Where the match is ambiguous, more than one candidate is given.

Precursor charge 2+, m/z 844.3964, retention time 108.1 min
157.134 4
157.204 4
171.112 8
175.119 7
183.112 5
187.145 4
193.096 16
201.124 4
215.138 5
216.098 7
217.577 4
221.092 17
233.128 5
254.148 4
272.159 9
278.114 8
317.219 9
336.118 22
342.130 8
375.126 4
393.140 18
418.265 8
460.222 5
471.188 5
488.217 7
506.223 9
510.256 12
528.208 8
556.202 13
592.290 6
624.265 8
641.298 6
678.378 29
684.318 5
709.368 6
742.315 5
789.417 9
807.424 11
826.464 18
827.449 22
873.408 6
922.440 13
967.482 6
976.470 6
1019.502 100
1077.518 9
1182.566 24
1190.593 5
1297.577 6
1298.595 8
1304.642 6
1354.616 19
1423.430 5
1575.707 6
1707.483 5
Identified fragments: 317.219 [y3], 418.265 [y4], 678.378 [y6], 807.424 [y7], 922.440 [y8], 1019.502 [y9], 510.256 [y9²⁺], 1182.566 [y10], 1297.577 [y11], 1354.616 [y12], 171.112 [b2], 506.223 [b5], 789.417 [y7-H2O], 488.217 [b5-H2O], 193.096 [int. GY-CO], 221.092 [int. GY], 254.148 [int. TGI-H2O], 272.159 [int. TGI], 278.114 [int. GYG], 336.118 [int. YGD], 342.130 [int. PDE], 393.140 [int. GYGD]
Putative peptide: IGYGDYPDEPYTGIK, 99%
Modified residues: none | Elemental formula: C78H110N16O26 | Precursor mass error: +0.3 ppm | Intensity explained: 62% | Cleavages seen: 10 of 14 | Species: Aquifex aeolicus | Precursor neutral mass: 1686.778 Da | Specificity: one end was not made by the enzyme | Order not shown by the fragments: I1-G2, P10-Y11, G13-K15

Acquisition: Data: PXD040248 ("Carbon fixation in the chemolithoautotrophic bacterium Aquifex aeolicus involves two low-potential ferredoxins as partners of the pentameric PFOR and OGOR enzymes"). Sampled organism(s): Aquifex aeolicus. Sample details: strain: VF5; material: cells; medium: SME mineral medium with thiosulfate under H2/CO2; time: late exponential phase; extract: total protein extract (5% SDS), S-Trap digestion. Enzyme: trypsin. MS2 spectra: HCD, acquired on Q Exactive.